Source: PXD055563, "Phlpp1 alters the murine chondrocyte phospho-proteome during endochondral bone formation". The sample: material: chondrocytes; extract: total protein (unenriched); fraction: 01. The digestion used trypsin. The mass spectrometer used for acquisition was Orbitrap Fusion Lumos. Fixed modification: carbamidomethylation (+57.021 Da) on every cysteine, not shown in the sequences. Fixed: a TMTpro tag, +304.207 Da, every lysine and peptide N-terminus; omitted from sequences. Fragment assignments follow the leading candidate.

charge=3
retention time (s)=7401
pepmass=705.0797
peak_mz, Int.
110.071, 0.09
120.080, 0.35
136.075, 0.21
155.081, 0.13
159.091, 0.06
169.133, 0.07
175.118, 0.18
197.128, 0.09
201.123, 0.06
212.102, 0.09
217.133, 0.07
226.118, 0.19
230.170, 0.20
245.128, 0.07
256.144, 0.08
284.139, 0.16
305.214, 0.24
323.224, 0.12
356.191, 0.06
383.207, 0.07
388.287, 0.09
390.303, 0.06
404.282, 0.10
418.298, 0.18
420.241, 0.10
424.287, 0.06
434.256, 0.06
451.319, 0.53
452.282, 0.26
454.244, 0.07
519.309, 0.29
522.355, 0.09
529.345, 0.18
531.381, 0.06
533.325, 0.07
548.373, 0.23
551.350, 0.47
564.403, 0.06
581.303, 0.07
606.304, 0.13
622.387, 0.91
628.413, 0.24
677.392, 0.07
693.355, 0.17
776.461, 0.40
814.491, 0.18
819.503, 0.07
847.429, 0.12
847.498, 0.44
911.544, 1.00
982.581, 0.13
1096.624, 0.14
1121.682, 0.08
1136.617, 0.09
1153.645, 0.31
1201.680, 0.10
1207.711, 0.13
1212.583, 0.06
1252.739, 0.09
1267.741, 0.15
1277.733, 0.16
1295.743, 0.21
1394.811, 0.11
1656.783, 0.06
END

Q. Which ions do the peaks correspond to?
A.
imm(F) 120.08
internal-PG 155.08
imm(W) 159.09
y1+ 175.12
internal-APG 226.12
internal-PW-CO 256.14
internal-PW 284.14
cleaved tag 305.21
internal-ALGN 356.19
internal-PWV 383.21
a1+ 424.29
b1+ 452.28
internal-APWV 454.24
y5+ 529.35
b2+ 551.35
b3+ 622.39
y6+ 628.41
b5+ 776.46
y7+ 814.49
a6+ 819.50
b6+ 847.50
y8+ 911.54
y9+ 982.58
y10+ 1096.62
y11-NH3+ 1136.62
y11+ 1153.65

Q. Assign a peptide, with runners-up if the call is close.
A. FVAPGALGNAPWVALVAR, probability 99%

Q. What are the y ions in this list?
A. y1, y5, y6, y7, y8, y9, y10 and y11.

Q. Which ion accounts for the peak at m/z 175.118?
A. m/z 175.118 is labelled y1+, which refers to the last residue (R), charge 1+.

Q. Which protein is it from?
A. E3 ubiquitin-protein ligase RNF149 (Rnf149, Q3U2C5), residues 94 to 111.

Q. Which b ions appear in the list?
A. b1, b2, b3, b5 and b6.